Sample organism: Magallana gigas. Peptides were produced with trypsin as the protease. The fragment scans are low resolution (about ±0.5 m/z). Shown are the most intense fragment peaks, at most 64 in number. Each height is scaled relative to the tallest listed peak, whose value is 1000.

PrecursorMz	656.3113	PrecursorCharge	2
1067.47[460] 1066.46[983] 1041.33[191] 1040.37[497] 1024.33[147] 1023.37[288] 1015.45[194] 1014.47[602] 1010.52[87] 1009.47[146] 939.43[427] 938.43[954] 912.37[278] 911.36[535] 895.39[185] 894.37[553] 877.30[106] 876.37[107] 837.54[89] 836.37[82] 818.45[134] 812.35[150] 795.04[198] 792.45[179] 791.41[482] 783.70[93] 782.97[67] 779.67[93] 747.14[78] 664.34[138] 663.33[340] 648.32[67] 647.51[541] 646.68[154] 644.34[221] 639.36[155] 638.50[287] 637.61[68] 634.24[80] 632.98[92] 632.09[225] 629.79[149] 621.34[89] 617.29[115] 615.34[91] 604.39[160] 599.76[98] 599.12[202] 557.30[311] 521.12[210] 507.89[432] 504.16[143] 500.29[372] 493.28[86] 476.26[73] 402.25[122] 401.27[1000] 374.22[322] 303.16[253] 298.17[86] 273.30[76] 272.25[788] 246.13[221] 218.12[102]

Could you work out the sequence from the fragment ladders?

Precursor m/z = 656.3113, charge = 2+, neutral mass = 1310.608 Da.

y series, reading in from the C-terminus, initial value water plus a proton (19.018):
y2 272.25: +253.23 = a gap consistent with P + R
y3 401.27: +129.02 = E
y4 500.29: +99.02 = V
y5 663.33: +163.04 = Y
y6 791.41: +128.08 = K/Q
y7 938.43: +147.02 = F
y8 1009.47: +71.04 = A
y9 1066.46: +56.99 = G
Gap from the last y ion to MH+: 245.16 = a gap consistent with M + N

Here is the b series, read from the N-terminus and starting from a proton (1.007):
b2 246.13: +245.12 = a gap consistent with M + N
b3 303.16: +57.03 = G
b4 374.22: +71.06 = A
b5 521.12: +146.90 = F
b7 812.35: +291.23 = a gap consistent with C(+57.02) + M, or K/Q + Y
b8 911.36: +99.01 = V
b9 1040.37: +129.01 = E
How far from the last b ion to MH+ minus water? 253.23 = a gap consistent with P + R

Together the steps give [245.12]GAF(K/Q)YVE[253.23], with each open stretch written as its mass.

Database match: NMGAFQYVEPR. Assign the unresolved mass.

NM weighs 245.083, for the gap of 245.12.
PR weighs 253.154, for the gap of 253.23.
The whole peptide comes to 1310.608 Da, against 1310.608 measured.

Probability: 0.99
Assignments: 401.27 (y3), 1066.46 (y9), 938.43 (y7), 272.25 (y2), 647.51 (parent-H2O²⁺), 911.36 (b8), 1040.37 (b9), 791.41 (y6), 1067.47 (y9 isotope), 939.43 (y7 isotope), 500.29 (y4), 663.33 (y5), 374.22 (b4), 1023.37 (b9-NH3), 912.37 (b8 isotope), 303.16 (b3), 246.13 (b2), 521.12 (b5), 1041.33 (b9 isotope), 792.45 (y6 isotope), 812.35 (b7), 1024.33 (b9-NH3 isotope), 1009.47 (y8), 504.16 (b5-NH3), 664.34 (y5 isotope), 402.25 (y3 isotope), 218.12 (a2), 1010.52 (y8 isotope)